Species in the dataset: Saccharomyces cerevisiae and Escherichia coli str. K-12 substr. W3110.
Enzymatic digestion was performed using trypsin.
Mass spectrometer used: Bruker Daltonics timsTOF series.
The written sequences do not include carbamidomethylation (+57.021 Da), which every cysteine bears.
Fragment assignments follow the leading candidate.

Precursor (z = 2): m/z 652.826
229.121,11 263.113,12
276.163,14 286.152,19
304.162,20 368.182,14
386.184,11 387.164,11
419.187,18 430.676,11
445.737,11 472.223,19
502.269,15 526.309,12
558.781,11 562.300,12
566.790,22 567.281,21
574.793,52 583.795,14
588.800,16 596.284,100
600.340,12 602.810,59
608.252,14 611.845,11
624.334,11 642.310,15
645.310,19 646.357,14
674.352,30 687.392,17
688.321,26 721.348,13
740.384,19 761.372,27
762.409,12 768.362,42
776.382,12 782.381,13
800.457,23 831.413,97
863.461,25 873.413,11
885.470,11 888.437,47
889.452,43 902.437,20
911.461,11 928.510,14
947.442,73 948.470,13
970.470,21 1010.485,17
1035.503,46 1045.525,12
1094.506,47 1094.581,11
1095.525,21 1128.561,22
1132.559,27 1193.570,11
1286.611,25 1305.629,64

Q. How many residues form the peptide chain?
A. Residue count: 12.

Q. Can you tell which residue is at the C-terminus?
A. Arginine (R)

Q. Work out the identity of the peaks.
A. 304.162 y(2) +ER, 419.187 y(3) +D, 831.413 y(7), 888.437 y(8) +G, 1035.503 y(9) +F, 1132.559 y(10) +P, 566.790 y(10)++, 286.152 y(2)-H2O

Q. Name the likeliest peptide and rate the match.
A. TAPFGGEIIDER (prob. 0.99)

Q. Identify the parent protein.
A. Beta-galactosidase (lacZ, Q8X685, Escherichia coli), residues 272 to 283.

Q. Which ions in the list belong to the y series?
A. y2, y3, y7, y8, y9 and y10.

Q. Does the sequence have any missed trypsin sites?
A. None were missed.